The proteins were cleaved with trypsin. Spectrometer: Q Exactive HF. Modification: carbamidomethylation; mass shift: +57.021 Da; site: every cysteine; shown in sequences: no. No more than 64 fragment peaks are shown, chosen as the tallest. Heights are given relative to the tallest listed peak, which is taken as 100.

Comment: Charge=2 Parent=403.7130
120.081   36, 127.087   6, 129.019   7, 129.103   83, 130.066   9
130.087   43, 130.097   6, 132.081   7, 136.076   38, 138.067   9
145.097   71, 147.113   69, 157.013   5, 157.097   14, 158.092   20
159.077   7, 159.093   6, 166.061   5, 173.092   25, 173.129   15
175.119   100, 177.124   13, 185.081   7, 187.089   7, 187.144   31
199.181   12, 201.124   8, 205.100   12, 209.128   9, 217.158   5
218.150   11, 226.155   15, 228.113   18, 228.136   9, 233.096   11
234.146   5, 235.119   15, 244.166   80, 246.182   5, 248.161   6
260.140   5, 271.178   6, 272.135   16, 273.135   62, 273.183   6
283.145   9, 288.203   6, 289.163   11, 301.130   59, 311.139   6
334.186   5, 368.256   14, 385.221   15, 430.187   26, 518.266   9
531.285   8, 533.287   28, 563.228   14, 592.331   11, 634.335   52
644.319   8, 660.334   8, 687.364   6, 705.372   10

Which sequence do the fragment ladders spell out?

The 2+ precursor ion, m/z 403.7130, has neutral mass 805.411 Da.

The y ladder begins at 19.018 (water plus a proton) and is read from the C-terminus:
y1 175.119: +156.101 = R
y2 289.163: +114.044 = N
y4 533.287: +244.124 = a gap that fits F + P, or L/I + M (order open)
y5 634.335: +101.048 = T
y6 705.372: +71.037 = A
Difference between MH+ and the last y ion: 101.05 = T

b fragments, read from the N-terminus, starting with one proton (1.007):
b2 173.092: +172.085 = a gap that fits A + T (order open)
b? 518.266: +345.174 = a gap that this step does not resolve
How far from the last b ion to MH+ minus water? 270.14 = a gap that fits N + R (order open)

That gives TAT{244.124}NR; these steps do not settle the rest.

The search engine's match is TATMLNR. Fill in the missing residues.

The gap of 244.124 is ML, calculated 244.125.
Whole peptide: calculated 805.412 Da, measured 805.411.

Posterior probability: 0.98
Assignments: 175.119 is y1, 289.163 is y2, 533.287 is y4, 634.335 is y5, 705.372 is y6, 173.092 is b2, 518.266 is b5, 158.092 is y1-NH3, 272.135 is y2-NH3, 385.221 is y3-NH3, 687.364 is y6-H2O, 145.097 is a2